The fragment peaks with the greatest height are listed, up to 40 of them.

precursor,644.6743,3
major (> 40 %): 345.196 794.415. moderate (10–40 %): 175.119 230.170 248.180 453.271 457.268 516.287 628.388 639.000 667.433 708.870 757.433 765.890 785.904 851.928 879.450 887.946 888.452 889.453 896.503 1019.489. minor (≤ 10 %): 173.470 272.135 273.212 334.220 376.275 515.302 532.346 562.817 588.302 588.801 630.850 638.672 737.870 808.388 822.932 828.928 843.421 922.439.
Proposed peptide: [TMT6plex]-N[Deamidated]LGLERPNYENLNR
Match probability: 99%
Mods: a TMT 6/10/11-plex tag on the N-terminus and deamidation on N1
Elemental formula: C80[13C]4H135N24[15N]O27
Monoisotopic mass: 1931.0064 Da
Precursor mass error: -2.7 ppm
Explained intensity: 68%
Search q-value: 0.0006
Protein: Tubulin alpha chain (CTHT_0015250, G0S1Y1)
Position in protein: 216-229
Protein's organism: Chaetomium thermophilum
Observed mass: 1931.001 Da
Residues the ladder does not order: Y9-E10, L12-N13
Peak assignments:
175.119	y1
516.287	y4
808.388	y6
922.439	y7
1019.489	y8
588.302	y9^2+
737.870	y12^2+
794.415	y13^2+
345.196	b1
515.302	b3
628.388	b4
757.433	b5
457.268	b6^2+
562.817	b8^2+
708.870	b10^2+
765.890	b11^2+
879.450	b13^2+
272.135	y2-NH3
785.904	y13-NH3^2+
896.503	b6-NH3
638.672	prec-H2O^3+
639.000	prec-NH3^3+
230.170	tag ion
588.801	y9^2+ isotope

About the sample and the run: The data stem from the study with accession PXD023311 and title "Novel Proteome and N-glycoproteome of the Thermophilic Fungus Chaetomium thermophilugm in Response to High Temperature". Material from Thermochaetoides thermophila was analysed. The sample: strain: CGMCC 3.17990; material: mycelium; medium: CCM medium; time: 3 days growth; temperature: 30, 50 and 55 °C mixed in one TMT set; fraction: 15. The sample was digested using trypsin. MS2 spectra: HCD, acquired on Q Exactive Plus.